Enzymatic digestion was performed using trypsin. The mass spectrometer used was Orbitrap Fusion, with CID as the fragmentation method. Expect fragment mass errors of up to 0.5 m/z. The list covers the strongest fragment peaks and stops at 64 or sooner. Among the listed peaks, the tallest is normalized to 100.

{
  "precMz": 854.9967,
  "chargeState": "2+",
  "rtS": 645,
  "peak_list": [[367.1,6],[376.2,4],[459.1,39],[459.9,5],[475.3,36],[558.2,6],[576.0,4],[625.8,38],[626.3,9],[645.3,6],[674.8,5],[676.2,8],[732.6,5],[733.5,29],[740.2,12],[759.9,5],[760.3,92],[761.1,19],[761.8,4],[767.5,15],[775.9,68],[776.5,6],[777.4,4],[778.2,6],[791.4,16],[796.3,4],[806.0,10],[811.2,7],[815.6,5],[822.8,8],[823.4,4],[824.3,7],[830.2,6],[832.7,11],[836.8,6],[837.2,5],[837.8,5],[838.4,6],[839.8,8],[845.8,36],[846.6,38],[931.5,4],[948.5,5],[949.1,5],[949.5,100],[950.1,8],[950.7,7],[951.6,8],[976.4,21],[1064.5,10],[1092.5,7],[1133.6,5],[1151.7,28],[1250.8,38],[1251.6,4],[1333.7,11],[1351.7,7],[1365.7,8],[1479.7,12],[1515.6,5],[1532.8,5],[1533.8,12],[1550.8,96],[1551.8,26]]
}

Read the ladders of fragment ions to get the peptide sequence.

In neutral form, the 2+ precursor at m/z 854.9967 has a mass of 1707.979 Da.

y series, C-terminal end first, starting from the mass of water plus a proton (19.018):
y1 376.2: +357.2 = K(+229.16)
y2 733.5: +357.3 = K(+229.16)
y4 949.5: +216.0 = a gap that could be D + T, or E + S
y5 1064.5: +115.0 = D
y6 1151.7: +87.2 = S
y7 1250.8: +99.1 = V
y8 1365.7: +114.9 = D
The gap from the last y ion to the whole peptide (MH+) is 343.3, which corresponds to N with the terminal +229.16

Series: b; read from: N-terminus; start: a proton (1.007):
b2 459.1: +458.1 = a gap that could be D + N, or Q + T, after taking off the terminal +229.16
b3 558.2: +99.1 = V
b4 645.3: +87.1 = S
b5 760.3: +115.0 = D
b7 976.4: +216.1 = a gap that could be D + T, or E + S
b8 1333.7: +357.3 = K(+229.16)
Last b ion to MH+ minus water: 357.3 = K(+229.16)

Partial sequence: [TMT6plex]-NDVSD<216.1>K[TMT6plex]K[TMT6plex].

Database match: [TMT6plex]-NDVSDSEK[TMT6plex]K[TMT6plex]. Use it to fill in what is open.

SE accounts for the 216.1 gap (calc. 216.075).
The peptide's calculated mass is 1707.961 Da.

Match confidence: secure
Annotation: y1 = 376.2 | b2 = 459.1 | b2 isotope = 459.9 | y4^2+ = 475.3 | b3 = 558.2 | y7^2+ = 625.8 | b4 = 645.3 | y2 = 733.5 | b5 = 760.3 | b5 isotope = 761.1 | prec-H2O^2+ = 845.8 | y4-H2O = 931.5 | y4 = 949.5 | b7 = 976.4 | y5 = 1064.5 | y6-H2O = 1133.6 | y6 = 1151.7 | y7 = 1250.8 | b8 = 1333.7 | y8 = 1365.7